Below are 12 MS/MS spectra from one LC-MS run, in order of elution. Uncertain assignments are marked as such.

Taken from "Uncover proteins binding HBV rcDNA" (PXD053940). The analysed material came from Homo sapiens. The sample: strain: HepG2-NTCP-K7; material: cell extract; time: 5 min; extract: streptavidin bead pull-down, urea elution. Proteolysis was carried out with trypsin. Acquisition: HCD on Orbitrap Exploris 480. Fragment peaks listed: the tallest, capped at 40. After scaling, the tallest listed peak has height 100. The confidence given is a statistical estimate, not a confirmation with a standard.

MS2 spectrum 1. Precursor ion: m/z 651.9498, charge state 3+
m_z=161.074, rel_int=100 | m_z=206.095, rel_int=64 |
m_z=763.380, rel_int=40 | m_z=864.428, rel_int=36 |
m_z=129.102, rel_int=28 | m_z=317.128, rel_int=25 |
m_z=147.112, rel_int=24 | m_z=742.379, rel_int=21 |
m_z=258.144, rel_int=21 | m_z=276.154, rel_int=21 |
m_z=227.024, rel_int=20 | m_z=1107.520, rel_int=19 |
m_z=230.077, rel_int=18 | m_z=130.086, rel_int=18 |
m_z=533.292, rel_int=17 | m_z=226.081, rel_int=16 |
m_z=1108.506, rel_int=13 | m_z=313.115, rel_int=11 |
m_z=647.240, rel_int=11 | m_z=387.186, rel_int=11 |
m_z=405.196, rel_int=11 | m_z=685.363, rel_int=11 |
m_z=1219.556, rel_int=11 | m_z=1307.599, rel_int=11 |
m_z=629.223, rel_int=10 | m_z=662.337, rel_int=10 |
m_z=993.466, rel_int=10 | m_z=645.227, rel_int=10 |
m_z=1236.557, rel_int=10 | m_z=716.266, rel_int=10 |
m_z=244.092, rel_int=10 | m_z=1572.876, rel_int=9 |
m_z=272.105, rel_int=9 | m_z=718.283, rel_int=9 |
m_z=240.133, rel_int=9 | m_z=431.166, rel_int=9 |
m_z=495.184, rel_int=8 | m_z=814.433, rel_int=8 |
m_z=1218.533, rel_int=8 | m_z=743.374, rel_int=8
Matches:
1) [Carbamidomethyl]-MQNDTAENETTEKEEK - moderate
Annotation: 129.10 = y1-H2O | 130.09 = y1-NH3 | 147.11 = y1 | 161.07 = a1 | 226.08 = internal EN-H2O | 230.08 = internal ND | 244.09 = internal EN | 258.14 = y2-H2O | 276.15 = y2 | 317.13 = b2 | 387.19 = y3-H2O | 405.20 = y3 | 431.17 = b3 | 533.29 = y4 | 629.22 = b5-H2O | 647.24 = b5 | 662.34 = y5 | 718.28 = b6 | 763.38 = y6 | 864.43 = y7 | 993.47 = y8 | 1107.52 = y9 | 1218.53 = y10-H2O | 1236.56 = y10 | 1307.60 = y11

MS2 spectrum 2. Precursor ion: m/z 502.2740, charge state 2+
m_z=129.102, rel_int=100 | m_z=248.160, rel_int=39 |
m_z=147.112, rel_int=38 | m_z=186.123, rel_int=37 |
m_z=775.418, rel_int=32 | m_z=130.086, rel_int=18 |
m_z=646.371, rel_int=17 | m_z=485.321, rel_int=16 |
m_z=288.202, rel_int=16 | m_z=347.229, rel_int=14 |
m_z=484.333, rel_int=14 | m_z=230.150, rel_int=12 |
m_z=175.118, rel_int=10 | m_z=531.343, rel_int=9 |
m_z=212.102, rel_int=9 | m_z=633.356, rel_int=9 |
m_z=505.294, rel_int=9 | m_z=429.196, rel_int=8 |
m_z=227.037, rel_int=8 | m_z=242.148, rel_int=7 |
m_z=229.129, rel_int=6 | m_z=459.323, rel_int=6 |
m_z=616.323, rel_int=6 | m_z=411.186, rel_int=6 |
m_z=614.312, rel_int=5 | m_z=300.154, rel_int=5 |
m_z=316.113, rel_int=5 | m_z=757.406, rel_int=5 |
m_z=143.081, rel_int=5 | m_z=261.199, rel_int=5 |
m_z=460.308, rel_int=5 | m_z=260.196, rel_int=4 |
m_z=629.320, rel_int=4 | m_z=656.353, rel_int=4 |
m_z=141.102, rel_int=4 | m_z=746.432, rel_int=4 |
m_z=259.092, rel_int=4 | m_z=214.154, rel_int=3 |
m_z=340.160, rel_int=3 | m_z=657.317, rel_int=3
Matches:
1) [Carbamyl]-GKEDALVTK - moderate
2) GK[Carbamyl]EDALVTK - very weak
The site of the modification is ambiguous.
Taxon: Homo sapiens
Annotation, taking the likeliest candidate: 129.10 = y1-H2O | 130.09 = y1-NH3 | 147.11 = y1 | 212.10 = b2-NH3 | 229.13 = b2 | 230.15 = y2-H2O | 248.16 = y2 | 300.15 = internal DAL | 316.11 = internal EDA | 340.16 = b3-H2O | 347.23 = y3 | 429.20 = internal EDAL | 460.31 = y4 | 531.34 = y5 | 629.32 = a6 | 646.37 = y6 | 657.32 = b6 | 757.41 = y7-H2O | 775.42 = y7

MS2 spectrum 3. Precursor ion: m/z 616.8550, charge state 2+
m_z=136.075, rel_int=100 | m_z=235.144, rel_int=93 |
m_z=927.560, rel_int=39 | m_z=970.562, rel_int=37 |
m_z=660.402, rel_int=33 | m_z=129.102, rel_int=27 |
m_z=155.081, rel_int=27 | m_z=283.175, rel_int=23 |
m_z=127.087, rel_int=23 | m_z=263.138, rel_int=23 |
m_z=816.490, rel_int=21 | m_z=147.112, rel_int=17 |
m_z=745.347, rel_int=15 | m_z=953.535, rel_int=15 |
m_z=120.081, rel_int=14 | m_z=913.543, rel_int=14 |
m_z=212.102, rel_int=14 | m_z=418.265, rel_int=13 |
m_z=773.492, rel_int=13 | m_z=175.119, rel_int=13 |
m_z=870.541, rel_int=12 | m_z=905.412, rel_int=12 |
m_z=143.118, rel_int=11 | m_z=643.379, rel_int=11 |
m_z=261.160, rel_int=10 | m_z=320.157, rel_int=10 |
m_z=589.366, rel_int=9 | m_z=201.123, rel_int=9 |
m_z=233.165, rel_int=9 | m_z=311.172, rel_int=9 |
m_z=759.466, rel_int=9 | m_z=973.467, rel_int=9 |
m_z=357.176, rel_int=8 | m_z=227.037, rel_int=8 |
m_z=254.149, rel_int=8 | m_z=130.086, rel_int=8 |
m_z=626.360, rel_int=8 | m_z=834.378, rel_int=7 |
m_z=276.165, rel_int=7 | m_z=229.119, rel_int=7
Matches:
1) VYGPGVAK[Carbamyl]TGLK - strong
Molecular formula: C56H93N15O16 | Share of listed intensity explained: 69% | Taxon: Homo sapiens
Annotation: 127.09 = internal GP-CO | 129.10 = y1-H2O | 130.09 = y1-NH3 | 136.08 = Y immonium | 147.11 = y1 | 155.08 = internal GP | 212.10 = internal GPG | 235.14 = a2 | 254.15 = internal PGV | 263.14 = b2 | 311.17 = internal GPGV | 320.16 = b3 | 418.27 = y4 | 589.37 = y5 | 643.38 = y6-NH3 | 660.40 = y6 | 759.47 = y7 | 816.49 = y8 | 913.54 = y9 | 953.54 = y10-NH3 | 970.56 = y10

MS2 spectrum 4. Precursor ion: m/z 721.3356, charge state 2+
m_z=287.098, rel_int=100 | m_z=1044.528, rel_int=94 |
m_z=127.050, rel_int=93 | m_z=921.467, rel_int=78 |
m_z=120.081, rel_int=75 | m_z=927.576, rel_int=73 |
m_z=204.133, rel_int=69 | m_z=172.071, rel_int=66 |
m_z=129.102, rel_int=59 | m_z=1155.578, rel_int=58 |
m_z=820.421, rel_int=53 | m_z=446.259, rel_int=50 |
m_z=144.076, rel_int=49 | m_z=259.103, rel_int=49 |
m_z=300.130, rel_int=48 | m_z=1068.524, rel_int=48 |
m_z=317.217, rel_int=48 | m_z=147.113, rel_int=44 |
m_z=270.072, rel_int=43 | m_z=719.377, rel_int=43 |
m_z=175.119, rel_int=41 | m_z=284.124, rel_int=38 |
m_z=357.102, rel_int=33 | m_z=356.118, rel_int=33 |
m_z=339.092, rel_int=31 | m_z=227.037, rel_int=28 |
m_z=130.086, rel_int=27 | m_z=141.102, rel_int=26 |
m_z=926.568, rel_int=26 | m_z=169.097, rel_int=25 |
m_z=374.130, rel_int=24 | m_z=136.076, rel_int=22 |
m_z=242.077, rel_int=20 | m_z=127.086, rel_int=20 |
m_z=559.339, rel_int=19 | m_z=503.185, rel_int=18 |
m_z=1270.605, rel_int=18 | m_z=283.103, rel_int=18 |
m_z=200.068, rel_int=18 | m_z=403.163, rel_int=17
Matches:
1) [Carbamidomethyl]-NDSFTTC[Carbamidomethyl]IELGK - strong
Molecular formula: C60H96N16O23S | Share of listed intensity explained: 64% | Taxon: Homo sapiens
Annotation: 120.08 = F immonium | 129.10 = y1-H2O | 130.09 = y1-NH3 | 144.08 = a1 | 147.11 = y1 | 172.07 = b1 | 204.13 = y2 | 259.10 = a2 | 270.07 = b2-NH3 | 287.10 = b2 | 317.22 = y3 | 356.12 = b3-H2O | 357.10 = b3-NH3 | 374.13 = b3 | 403.16 = internal C[Carbamidomethyl]IE | 446.26 = y4 | 503.19 = b4-H2O | 559.34 = y5 | 719.38 = y6 | 820.42 = y7 | 921.47 = y8 | 1068.52 = y9 | 1155.58 = y10 | 1270.61 = y11

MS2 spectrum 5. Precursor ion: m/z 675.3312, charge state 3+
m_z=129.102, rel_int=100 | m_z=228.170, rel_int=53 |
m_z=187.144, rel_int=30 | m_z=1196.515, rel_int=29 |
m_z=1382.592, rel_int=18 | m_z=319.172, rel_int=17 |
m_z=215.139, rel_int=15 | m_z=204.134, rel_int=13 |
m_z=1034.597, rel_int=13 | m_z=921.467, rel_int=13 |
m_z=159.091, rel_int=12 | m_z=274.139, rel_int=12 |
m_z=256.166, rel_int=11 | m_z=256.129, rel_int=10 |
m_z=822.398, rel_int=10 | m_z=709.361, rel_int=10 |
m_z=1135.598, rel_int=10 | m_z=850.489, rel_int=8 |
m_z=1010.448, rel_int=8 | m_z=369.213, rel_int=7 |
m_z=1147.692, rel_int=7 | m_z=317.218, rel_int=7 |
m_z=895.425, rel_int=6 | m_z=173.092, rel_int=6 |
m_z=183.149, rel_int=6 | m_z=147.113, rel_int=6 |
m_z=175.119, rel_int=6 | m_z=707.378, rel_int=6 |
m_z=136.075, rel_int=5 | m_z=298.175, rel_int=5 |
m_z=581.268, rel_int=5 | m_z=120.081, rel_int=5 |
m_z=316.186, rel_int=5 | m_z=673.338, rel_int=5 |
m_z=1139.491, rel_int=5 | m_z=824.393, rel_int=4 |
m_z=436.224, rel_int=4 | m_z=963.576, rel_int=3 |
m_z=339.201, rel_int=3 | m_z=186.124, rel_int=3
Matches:
1) [Carbamidomethyl]-VVTATLWGEDADKFDGSR - moderate
Annotation: 120.08 = F immonium | 129.10 = a1 | 159.09 = W immonium | 173.09 = internal TA | 175.12 = y1 | 187.14 = internal TL-CO | 215.14 = internal TL | 228.17 = a2 | 256.13 = internal TAT-H2O | 256.17 = b2 | 274.14 = internal TAT | 319.17 = y3 | 339.20 = b3-H2O | 581.27 = y5 | 709.36 = y6 | 824.39 = y7 | 895.43 = y8 | 1010.45 = y9 | 1139.49 = y10 | 1196.52 = y11 | 1382.59 = y12

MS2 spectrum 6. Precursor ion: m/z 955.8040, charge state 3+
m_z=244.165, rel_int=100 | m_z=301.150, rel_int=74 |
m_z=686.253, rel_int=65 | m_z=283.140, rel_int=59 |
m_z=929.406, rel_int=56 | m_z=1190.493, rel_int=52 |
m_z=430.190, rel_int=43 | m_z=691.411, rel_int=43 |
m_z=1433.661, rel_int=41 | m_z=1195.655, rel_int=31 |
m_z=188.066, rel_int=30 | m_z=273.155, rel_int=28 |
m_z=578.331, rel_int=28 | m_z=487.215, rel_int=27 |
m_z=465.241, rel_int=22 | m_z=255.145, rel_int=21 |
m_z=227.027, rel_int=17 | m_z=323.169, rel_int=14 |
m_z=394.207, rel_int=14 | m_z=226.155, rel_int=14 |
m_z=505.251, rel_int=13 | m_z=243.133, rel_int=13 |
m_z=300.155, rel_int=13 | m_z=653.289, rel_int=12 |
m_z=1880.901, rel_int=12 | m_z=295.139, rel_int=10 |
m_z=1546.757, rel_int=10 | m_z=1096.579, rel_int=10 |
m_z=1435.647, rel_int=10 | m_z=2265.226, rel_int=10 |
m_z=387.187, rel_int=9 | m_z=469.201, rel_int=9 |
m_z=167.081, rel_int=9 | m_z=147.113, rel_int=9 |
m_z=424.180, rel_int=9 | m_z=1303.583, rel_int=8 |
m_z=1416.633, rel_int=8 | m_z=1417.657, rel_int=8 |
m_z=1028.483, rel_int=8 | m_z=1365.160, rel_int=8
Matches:
1) [Carbamyl]-GSLEGPSAPPQAALLPGNHVPNGC[Carbamidomethyl]AADPK - weak
Annotation: 147.11 = y1 | 188.07 = b2 | 226.16 = y2-H2O | 243.13 = internal LE | 244.17 = y2 | 273.16 = a3 | 283.14 = b3-H2O | 300.16 = internal LEG | 301.15 = b3 | 323.17 = internal PPQ | 387.19 = internal SLEG | 394.21 = internal APPQ | 430.19 = b4 | 469.20 = b5-H2O | 487.22 = b5 | 505.25 = internal PGNHV | 578.33 = internal PPQAAL | 653.29 = b7-H2O | 929.41 = y9 | 1028.48 = y10 | 1416.63 = y14-NH3 | 1433.66 = y14 | 1546.76 = y15

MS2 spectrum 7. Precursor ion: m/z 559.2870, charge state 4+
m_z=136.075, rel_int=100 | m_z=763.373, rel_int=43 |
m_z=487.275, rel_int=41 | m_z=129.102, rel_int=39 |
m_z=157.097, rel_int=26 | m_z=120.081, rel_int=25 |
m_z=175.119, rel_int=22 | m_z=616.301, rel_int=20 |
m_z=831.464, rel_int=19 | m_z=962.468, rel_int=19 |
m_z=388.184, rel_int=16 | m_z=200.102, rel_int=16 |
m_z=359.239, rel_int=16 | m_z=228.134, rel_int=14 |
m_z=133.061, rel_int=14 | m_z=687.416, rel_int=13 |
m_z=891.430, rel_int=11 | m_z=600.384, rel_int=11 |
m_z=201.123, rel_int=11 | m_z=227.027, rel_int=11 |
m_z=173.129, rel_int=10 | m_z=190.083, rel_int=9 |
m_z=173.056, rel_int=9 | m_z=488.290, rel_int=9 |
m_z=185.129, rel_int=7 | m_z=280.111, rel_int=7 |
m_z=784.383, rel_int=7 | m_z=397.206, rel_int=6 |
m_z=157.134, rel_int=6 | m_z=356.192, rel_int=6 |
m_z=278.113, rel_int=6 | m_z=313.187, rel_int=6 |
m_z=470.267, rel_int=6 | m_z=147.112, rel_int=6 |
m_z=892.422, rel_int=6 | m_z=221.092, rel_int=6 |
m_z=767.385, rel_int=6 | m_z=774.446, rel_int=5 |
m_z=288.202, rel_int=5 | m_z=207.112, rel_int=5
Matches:
1) KH[Carbamidomethyl]EALMSDLSAYGSSIQALR - very weak
Annotation: 136.08 = Y immonium | 175.12 = y1 | 288.20 = y2 | 313.19 = internal IQA | 359.24 = y3 | 470.27 = y4-NH3 | 600.38 = y5 | 687.42 = y6 | 767.39 = b6 | 774.45 = y7 | 831.46 = y8

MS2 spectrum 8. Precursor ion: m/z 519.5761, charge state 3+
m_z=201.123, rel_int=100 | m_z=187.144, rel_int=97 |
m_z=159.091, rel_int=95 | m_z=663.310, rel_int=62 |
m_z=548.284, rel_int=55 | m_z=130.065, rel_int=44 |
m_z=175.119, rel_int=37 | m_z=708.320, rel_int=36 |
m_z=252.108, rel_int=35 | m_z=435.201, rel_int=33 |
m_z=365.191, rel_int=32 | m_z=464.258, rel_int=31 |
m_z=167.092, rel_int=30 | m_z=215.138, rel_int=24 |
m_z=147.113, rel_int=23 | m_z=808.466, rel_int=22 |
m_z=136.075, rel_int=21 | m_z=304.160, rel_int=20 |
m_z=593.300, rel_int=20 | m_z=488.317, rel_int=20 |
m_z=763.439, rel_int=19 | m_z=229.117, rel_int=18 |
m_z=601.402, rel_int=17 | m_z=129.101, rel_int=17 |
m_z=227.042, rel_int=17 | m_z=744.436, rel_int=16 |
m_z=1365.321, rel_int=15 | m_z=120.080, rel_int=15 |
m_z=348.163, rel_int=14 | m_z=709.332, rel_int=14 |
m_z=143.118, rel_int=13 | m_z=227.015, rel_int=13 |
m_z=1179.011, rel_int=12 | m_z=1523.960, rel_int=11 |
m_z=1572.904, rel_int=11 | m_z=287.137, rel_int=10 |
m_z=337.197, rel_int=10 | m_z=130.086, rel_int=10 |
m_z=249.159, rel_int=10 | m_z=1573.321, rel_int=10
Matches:
1) [Carbamidomethyl]-HGIVEDWDLMER - weak
2) H[Carbamidomethyl]GIVEDWDLMER - very weak
The site of the modification is ambiguous.
Annotation, taking the likeliest candidate: 159.09 = W immonium | 167.09 = a1 | 175.12 = y1 | 201.12 = internal VE-CO | 229.12 = internal VE | 252.11 = b2 | 287.14 = y2-NH3 | 304.16 = y2 | 337.20 = a3 | 365.19 = b3 | 435.20 = y3 | 464.26 = b4 | 548.28 = y4 | 593.30 = b5 | 663.31 = y5 | 708.32 = b6

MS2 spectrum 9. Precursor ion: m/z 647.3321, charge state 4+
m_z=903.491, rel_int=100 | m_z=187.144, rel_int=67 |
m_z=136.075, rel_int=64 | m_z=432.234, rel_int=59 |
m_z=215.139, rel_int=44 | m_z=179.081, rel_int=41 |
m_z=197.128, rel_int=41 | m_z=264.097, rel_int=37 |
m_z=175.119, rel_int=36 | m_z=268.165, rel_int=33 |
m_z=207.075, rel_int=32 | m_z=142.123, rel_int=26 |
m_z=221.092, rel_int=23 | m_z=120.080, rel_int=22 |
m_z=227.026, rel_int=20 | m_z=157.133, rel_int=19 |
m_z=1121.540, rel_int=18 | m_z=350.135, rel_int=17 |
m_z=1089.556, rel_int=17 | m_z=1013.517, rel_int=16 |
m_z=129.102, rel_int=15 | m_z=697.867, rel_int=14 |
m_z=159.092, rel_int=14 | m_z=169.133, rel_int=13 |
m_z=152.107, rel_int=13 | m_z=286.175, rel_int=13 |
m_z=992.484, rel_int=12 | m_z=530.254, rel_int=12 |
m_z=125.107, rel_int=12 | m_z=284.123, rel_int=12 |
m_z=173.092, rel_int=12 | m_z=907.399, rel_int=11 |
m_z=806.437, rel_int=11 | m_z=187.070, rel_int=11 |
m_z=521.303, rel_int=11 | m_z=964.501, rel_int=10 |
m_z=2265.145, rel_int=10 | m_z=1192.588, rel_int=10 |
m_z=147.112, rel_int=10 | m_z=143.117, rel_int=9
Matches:
1) LTAIIEEAEEAPGARPQLQDAWR, carrying a sodium ion in place of a proton (+21.982 Da) at an undetermined site - weak
Annotation: 159.09 = W immonium | 175.12 = y1 | 187.14 = a2 | 197.13 = b2-H2O | 215.14 = b2 | 268.17 = b3-H2O | 286.18 = b3 | 432.23 = y3 | 697.87 = y12^2 | 992.48 = b9 | 1013.52 = y8 | 1121.54 = b10

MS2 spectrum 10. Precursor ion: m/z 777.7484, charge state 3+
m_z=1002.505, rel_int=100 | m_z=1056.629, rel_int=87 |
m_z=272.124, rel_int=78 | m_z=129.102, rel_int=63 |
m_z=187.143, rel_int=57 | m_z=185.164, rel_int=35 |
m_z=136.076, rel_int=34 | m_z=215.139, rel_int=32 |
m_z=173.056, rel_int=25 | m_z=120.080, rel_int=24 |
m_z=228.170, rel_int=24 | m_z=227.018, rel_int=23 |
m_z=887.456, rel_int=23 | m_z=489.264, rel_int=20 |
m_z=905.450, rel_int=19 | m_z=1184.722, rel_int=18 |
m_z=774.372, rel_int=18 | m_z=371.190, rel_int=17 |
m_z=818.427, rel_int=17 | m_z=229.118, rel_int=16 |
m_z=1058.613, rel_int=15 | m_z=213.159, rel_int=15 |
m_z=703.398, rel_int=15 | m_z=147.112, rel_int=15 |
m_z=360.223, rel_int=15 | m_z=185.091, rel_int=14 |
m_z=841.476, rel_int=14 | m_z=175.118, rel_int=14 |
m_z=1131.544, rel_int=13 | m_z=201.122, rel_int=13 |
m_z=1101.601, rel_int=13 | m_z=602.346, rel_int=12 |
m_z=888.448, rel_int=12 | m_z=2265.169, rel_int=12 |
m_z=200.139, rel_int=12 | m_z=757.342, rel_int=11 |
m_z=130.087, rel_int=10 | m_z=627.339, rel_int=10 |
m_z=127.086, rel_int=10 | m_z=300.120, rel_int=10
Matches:
1) TLTGK[Carbamyl]TITLEVEPSDTIENVK - strong
Molecular formula: C100H171N25O38 | Share of listed intensity explained: 53%
Annotation: 129.10 = y1-H2O | 130.09 = y1-NH3 | 147.11 = y1 | 185.09 = internal PS | 187.14 = a2 | 201.12 = internal EV-CO | 215.14 = b2 | 228.17 = y2-H2O | 229.12 = internal EV | 300.12 = internal PSD | 360.22 = y3 | 489.26 = y4 | 602.35 = y5 | 627.34 = b6-H2O | 703.40 = y6 | 818.43 = y7 | 841.48 = b8-H2O | 887.46 = y8-H2O | 905.45 = y8 | 1002.51 = y9 | 1101.60 = b10 | 1131.54 = y10

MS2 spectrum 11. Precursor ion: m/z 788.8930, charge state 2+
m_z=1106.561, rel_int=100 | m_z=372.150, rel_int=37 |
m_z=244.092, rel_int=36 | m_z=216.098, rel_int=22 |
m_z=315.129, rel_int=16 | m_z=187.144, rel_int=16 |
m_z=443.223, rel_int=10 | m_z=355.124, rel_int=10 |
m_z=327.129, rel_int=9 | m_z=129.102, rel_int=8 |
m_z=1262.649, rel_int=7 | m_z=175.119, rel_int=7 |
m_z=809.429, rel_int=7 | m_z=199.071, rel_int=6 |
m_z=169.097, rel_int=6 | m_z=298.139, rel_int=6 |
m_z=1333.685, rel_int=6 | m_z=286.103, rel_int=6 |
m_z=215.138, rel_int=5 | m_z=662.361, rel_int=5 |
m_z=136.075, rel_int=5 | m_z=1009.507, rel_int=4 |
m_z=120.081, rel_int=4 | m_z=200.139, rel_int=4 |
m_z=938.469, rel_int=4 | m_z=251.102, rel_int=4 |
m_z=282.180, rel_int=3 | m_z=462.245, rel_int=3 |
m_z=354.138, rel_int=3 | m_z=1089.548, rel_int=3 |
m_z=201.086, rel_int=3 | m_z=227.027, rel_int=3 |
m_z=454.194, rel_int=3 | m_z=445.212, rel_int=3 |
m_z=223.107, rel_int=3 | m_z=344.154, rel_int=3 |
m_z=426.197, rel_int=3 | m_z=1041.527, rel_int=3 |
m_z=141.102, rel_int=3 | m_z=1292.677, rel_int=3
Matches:
1) [Carbamyl]-AEAGVPAEFSIWTR - moderate
Annotation: 120.08 = F immonium | 141.10 = internal PA-CO | 169.10 = internal PA | 175.12 = y1 | 201.09 = internal EA | 216.10 = a2 | 244.09 = b2 | 298.14 = internal PAE | 315.13 = b3 | 344.15 = a4 | 354.14 = b4-H2O | 372.15 = b4 | 462.25 = y3 | 662.36 = y5 | 809.43 = y6 | 938.47 = y7 | 1009.51 = y8 | 1106.56 = y9 | 1262.65 = y11 | 1333.69 = y12

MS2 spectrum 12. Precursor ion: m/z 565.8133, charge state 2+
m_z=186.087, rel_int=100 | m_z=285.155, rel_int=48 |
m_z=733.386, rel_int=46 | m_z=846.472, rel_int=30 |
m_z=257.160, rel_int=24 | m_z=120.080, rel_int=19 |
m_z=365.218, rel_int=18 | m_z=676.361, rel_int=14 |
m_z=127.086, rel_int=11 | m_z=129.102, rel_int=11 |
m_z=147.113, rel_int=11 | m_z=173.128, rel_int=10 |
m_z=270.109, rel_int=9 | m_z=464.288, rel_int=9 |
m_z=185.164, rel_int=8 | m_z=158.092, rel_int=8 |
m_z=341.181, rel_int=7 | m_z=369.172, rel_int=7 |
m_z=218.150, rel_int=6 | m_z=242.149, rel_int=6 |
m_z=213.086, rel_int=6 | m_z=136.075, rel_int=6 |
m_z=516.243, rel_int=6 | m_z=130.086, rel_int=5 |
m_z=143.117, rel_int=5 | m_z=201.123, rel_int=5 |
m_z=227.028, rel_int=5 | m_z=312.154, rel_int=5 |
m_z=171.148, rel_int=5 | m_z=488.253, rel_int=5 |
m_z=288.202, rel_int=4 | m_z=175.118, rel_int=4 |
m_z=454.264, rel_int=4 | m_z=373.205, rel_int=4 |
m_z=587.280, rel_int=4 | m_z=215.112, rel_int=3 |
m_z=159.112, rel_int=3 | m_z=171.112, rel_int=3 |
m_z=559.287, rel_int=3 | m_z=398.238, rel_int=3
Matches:
1) [Carbamyl]-AAVIGPDVFAK - strong
Molecular formula: C52H83N13O15 | Share of listed intensity explained: 79% | Taxon: Homo sapiens
Annotation: 120.08 = F immonium | 129.10 = y1-H2O | 130.09 = y1-NH3 | 143.12 = internal AV-CO | 147.11 = y1 | 158.09 = a2 | 171.11 = internal AV | 186.09 = b2 | 201.12 = y2-NH3 | 213.09 = internal PD | 218.15 = y2 | 257.16 = a3 | 270.11 = internal GPD | 285.16 = b3 | 312.15 = internal PDV | 365.22 = y3 | 398.24 = b4 | 464.29 = y4 | 676.36 = y6 | 733.39 = y7 | 846.47 = y8